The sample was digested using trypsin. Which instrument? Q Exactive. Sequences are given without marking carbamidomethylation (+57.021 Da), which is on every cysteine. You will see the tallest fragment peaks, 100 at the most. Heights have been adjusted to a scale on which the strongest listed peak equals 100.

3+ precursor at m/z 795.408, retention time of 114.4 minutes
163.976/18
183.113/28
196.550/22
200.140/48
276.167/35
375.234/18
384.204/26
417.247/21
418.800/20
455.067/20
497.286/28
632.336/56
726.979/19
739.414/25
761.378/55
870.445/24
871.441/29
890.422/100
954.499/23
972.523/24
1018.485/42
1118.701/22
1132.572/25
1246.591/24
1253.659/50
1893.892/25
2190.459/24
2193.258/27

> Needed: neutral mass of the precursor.
Take the m/z, subtract 1.00728, multiply what remains by 3, and you get 2383.202 Da.

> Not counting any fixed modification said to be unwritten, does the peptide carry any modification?
No, nothing to report.

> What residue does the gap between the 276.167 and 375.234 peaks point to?
The gap equals 99.067 and corresponds to valine (V), which has a residue mass of 99.068.

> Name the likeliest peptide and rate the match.
* FVHLLEQSALDLQEEQEVTR - secure

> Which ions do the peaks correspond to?
y2 = 276.167 | y3 = 375.234 | b3 = 384.204 | b4 = 497.286 | y5 = 632.336 | b6 = 739.414 | y6 = 761.378 | y7 = 890.422 | b8 = 954.499 | y8 = 1018.485 | y10 = 1246.591 | b11 = 1253.659

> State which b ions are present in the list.
b3, b4, b6, b8 and b11.